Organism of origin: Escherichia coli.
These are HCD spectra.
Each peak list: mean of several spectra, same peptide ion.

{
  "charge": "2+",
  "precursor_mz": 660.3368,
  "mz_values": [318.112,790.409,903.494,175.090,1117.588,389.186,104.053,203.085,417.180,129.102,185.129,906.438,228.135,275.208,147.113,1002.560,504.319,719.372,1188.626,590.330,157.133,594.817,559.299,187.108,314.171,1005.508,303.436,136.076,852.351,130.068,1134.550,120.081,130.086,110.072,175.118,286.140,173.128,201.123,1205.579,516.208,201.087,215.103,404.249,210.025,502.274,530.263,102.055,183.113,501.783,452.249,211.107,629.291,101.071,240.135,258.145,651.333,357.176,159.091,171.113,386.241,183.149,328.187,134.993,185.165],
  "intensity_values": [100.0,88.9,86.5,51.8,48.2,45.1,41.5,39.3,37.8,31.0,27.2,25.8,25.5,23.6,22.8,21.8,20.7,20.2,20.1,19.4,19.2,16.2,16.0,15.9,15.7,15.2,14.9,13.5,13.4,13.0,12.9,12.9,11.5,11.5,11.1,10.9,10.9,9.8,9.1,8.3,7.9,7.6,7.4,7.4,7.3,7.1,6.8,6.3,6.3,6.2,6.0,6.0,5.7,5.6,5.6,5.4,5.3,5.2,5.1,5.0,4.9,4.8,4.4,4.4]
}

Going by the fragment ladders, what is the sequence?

The precursor appears at m/z 660.3368 with charge 2+; its neutral mass is 1318.659 Da.

y series | from C-terminus | start H2O + H+ (19.018):
y1 147.113: +128.095 = K
y2 275.208: +128.095 = K
y3 404.249: +129.041 = E
y4 590.330: +186.081 = W
y5 719.372: +129.042 = E
y6 790.409: +71.037 = A
y7 903.494: +113.085 = L/I
y8 1002.560: +99.066 = V
y9 1117.588: +115.028 = D
y10 1188.626: +71.038 = A
From the final y ion to the whole peptide (MH+): 131.04 = M

From the N-terminus, the b series, with one proton (1.007) as its origin:
b2 203.085: +202.078 = a gap consistent with A + M, or C + V, or D + S, or T + T
b3 318.112: +115.027 = D
b4 417.180: +99.068 = V
b5 530.263: +113.083 = L/I

This spectrum was matched to MADVIAEWEKK, which has a computed mass of 1318.659 Da. The steps do not tell L from I, so the letters chosen there are not shown by the ladders.

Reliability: 0.99
Identified fragments:
147.113 → y1
275.208 → y2
404.249 → y3
590.330 → y4
719.372 → y5
790.409 → y6
903.494 → y7
452.249 → y7^2+
1002.560 → y8
501.783 → y8^2+
1117.588 → y9
559.299 → y9^2+
1188.626 → y10
594.817 → y10^2+
203.085 → b2
318.112 → b3
417.180 → b4
530.263 → b5
129.102 → y1-18
130.086 → y1-17
386.241 → y3-18
175.090 → a2
389.186 → a4
502.274 → a5
651.333 → prec-18^2+
157.133 → int. IA-28
185.129 → int. IA
187.108 → int. DV-28
201.087 → int. AE
215.103 → int. DV
240.135 → int. EK-18
258.145 → int. EK
286.140 → int. ADV
314.171 → int. IAE
328.187 → int. DVI
516.208 → int. AEWE
102.055 → immonium E
104.053 → immonium M
159.091 → immonium W